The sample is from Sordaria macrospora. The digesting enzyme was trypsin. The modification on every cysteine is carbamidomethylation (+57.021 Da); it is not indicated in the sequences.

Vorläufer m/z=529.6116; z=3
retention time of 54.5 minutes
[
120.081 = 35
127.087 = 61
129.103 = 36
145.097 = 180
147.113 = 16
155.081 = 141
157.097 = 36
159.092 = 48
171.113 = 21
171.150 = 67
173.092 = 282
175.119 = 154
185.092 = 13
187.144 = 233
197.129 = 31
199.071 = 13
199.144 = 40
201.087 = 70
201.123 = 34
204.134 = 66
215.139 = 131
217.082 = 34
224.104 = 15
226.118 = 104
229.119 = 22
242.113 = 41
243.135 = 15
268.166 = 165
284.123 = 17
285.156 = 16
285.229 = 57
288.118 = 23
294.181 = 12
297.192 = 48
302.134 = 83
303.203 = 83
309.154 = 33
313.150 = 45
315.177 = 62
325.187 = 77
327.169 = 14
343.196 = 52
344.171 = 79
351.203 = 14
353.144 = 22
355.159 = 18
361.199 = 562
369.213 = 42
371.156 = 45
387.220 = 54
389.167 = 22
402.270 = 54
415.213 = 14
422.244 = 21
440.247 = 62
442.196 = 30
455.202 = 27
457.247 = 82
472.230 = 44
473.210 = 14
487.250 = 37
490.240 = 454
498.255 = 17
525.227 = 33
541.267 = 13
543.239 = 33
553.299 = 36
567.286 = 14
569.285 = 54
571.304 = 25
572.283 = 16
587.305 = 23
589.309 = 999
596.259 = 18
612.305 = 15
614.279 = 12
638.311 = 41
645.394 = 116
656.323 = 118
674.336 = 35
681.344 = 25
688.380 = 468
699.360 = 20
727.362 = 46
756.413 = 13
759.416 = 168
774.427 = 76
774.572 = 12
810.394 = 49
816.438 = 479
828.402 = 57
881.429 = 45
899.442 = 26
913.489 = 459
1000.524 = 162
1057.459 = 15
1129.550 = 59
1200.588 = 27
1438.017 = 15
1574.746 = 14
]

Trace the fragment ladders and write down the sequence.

The 3+ precursor at m/z 529.6116 corresponds to a neutral mass of 1585.813 Da.

The y ions, taken from the C-terminus, build up from water plus a proton (19.018):
y1 175.119: +156.101 = R
y2 361.199: +186.080 = W
y3 490.240: +129.041 = E
y4 589.309: +99.069 = V
y5 688.380: +99.071 = V
y6 759.416: +71.036 = A
y7 816.438: +57.022 = G
y8 913.489: +97.051 = P
y9 1000.524: +87.035 = S
y11 1200.588: +200.064 = a gap that fits A + E (order open)
Delta mass, final y ion to intact peptide (MH+): 386.23 = a gap of unknown composition

Here is the b series, read from the N-terminus and starting from a proton (1.007):
b2 173.092: +172.085 = a gap that fits A + T (order open)
b4 387.220: +214.128 = a gap that fits L/I + T (order open)
b6 587.305: +200.085 = a gap that fits A + E (order open)
b7 674.336: +87.031 = S
b9 828.402: +154.066 = a gap that fits G + P (order open)
b10 899.442: +71.040 = A

That gives [172.085 Da][214.128 Da][200.085 Da]SPGAVVEWR; these steps do not settle the rest.

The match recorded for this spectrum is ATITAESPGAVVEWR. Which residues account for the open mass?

The gap of 172.085 is AT, calculated 172.085.
The gap of 214.128 is IT, calculated 214.132.
The gap of 200.085 is AE, calculated 200.080.
The peptide's calculated mass is 1585.810 Da.

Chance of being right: 99%
Peak labels:
175.119  y1 +R
361.199  y2 +W
490.240  y3 +E
589.309  y4 +V
688.380  y5 +V
759.416  y6 +A
816.438  y7 +G
913.489  y8 +P
457.247  y8++
1000.524  y9 +S
1200.588  y11 +AE
173.092  b2 +AT
387.220  b4 +IT
587.305  b6 +AE
674.336  b7 +S
828.402  b9 +PG
899.442  b10 +A
344.171  y2-NH3
472.230  y3-H2O
473.210  y3-NH3
571.304  y4-H2O
572.283  y4-NH3
699.360  y13-NH3++
155.081  b2-H2O
268.166  b3-H2O
369.213  b4-H2O
440.247  b5-H2O
656.323  b7-H2O
810.394  b9-H2O
881.429  b10-H2O
145.097  a2
157.097  int(SP-CO)
171.113  int(AV)
171.150  int(VV-CO)
185.092  int(SP)
187.144  int(TI-CO)
197.129  int(TI-H2O)
199.071  int(ES-H2O)
199.144  int(VV)
201.087  int(AE)
201.123  int(VE-CO)
215.139  int(TI)
217.082  int(ES)
224.104  int(SPG-H2O)
226.118  int(PGA)
229.119  int(VE)
242.113  int(SPG)
284.123  int(TAE-H2O)
288.118  int(AES)
302.134  int(TAE)
313.150  int(SPGA)
325.187  int(PGAV)
371.156  int(ESPG)
389.167  int(TAES)
553.299  int(PGAVVE)
159.092  immonium W